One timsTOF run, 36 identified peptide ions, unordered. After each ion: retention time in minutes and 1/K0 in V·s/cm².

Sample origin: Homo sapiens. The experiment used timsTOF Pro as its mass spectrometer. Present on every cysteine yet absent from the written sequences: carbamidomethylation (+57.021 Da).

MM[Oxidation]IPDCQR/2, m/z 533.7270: 26.8 min, 1/K0 0.860
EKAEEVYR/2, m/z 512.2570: 10.7 min, 1/K0 0.824
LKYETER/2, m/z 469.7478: 11.2 min, 1/K0 0.827
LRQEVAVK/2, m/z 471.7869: 15.1 min, 1/K0 0.847
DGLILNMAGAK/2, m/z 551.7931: 59.9 min, 1/K0 0.910
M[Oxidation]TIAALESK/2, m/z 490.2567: 31.6 min, 1/K0 0.842
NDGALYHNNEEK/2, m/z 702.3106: 14.9 min, 1/K0 0.977
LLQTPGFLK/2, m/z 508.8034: 58.1 min, 1/K0 0.847
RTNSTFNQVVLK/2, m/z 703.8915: 34.3 min, 1/K0 1.009
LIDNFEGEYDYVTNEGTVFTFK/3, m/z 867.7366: 92.1 min, 1/K0 1.061
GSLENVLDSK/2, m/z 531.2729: 44.2 min, 1/K0 0.890
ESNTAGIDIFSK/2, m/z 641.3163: 54.7 min, 1/K0 0.940
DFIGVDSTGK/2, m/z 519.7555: 43.1 min, 1/K0 0.852
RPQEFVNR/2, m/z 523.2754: 16.1 min, 1/K0 0.851
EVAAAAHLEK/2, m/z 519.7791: 20.4 min, 1/K0 0.900
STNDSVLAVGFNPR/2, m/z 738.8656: 57.4 min, 1/K0 1.008
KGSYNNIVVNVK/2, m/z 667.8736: 33.2 min, 1/K0 0.983
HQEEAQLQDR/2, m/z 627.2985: 12.6 min, 1/K0 0.900
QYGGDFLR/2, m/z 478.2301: 41.0 min, 1/K0 0.842
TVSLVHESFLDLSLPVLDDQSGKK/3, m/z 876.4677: 87.8 min, 1/K0 1.127
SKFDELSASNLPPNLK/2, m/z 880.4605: 55.5 min, 1/K0 1.097
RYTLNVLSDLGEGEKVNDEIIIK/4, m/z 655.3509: 75.6 min, 1/K0 0.932
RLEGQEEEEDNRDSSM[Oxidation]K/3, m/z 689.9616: 14.0 min, 1/K0 0.907
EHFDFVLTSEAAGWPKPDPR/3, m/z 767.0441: 69.4 min, 1/K0 1.041
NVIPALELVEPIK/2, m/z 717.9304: 85.7 min, 1/K0 1.005
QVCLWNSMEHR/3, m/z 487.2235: 44.1 min, 1/K0 0.793
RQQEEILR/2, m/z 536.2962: 17.1 min, 1/K0 0.880
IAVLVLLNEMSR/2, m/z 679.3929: 92.8 min, 1/K0 0.982
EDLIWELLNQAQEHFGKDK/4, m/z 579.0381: 99.3 min, 1/K0 0.822
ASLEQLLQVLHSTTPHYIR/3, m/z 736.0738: 85.0 min, 1/K0 1.017
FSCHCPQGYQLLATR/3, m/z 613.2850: 45.4 min, 1/K0 0.873
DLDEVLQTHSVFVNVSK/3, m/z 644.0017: 73.9 min, 1/K0 0.872
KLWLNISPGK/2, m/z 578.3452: 50.3 min, 1/K0 0.900
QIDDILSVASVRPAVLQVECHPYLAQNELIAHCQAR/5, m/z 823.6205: 83.9 min, 1/K0 1.095
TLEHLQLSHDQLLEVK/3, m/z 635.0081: 53.8 min, 1/K0 0.892
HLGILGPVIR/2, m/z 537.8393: 51.9 min, 1/K0 0.892